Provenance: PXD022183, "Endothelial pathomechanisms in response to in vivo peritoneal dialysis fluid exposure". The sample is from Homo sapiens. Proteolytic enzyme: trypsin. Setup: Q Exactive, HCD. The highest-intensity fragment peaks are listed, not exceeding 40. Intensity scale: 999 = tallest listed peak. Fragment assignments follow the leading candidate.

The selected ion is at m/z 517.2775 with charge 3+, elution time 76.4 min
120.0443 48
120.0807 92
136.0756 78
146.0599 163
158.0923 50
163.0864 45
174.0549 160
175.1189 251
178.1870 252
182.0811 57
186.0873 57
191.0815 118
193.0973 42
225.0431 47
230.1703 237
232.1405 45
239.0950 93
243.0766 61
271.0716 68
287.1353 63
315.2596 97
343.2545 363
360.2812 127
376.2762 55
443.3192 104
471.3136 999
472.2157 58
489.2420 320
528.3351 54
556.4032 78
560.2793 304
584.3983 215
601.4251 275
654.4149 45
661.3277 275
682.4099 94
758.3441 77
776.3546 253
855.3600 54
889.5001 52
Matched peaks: y(1) +R (175.1189), y(4) +GQE (489.2420), y(5) +A (560.2793), y(6) +T (661.3277), y(7) +D (776.3546), b(1) +(tmt)-L (343.2545), b(2) +Q (471.3136), b(3) +I (584.3983), b(5) +W(kyn)D (889.5001), y(1)-NH3 (158.0923), y(2)-NH3 (287.1353), y(4)-NH3 (472.2157), y(7)-H2O (758.3441), a(1) (315.2596), a(2) (443.3192), a(3) (556.4032), GQ internal (186.0873), tag ion (230.1703)
Leading candidate: (tmt)-LQIW(kyn)DTAGQER [40%] / (tmt)-LQLW(kyn)DTAGQER [15%] / (tmt)-IQLW(kyn)DTAGQER [15%] / (tmt)-IQIW(kyn)DTAGQER [15%]
Mass alone cannot separate the I and L versions.
Precursor neutral mass: 1548.811 Da